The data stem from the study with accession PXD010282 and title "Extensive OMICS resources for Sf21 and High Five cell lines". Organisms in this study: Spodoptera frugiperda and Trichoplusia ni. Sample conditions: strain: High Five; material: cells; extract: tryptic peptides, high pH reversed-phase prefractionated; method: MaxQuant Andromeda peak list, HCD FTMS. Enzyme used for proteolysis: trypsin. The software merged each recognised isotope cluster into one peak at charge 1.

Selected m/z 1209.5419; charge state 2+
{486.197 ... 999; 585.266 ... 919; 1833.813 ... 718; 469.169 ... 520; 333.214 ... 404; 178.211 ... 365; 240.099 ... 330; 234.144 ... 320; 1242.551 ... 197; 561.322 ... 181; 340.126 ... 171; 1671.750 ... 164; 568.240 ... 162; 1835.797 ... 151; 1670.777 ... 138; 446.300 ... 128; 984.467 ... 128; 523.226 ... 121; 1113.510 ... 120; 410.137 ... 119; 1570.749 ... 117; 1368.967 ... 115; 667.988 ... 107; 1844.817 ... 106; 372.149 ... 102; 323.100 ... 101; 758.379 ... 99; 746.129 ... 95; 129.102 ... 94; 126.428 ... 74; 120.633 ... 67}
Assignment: (+42.01)-SQNNVYTNNVEEEYMDIVSK (prob. 0.99)
Modifications: acetylation on the N-terminus; Precursor error: -0.0 ppm; Intensity explained: 73%; Bonds covered: 10 of 19; Species: Trichoplusia ni; Neutral mass: 2417.069 Da
Annotation:
486.197 → b4
585.266 → b5
1833.813 → y15
469.169 → b4-NH3
333.214 → y3
240.099 → b2-H2O
234.144 → y2
1242.551 → y10
561.322 → y5
568.240 → b5-NH3
446.300 → y4
984.467 → y8
1113.510 → y9
410.137 → internal YMD
372.149 → b3
129.102 → y1-H2O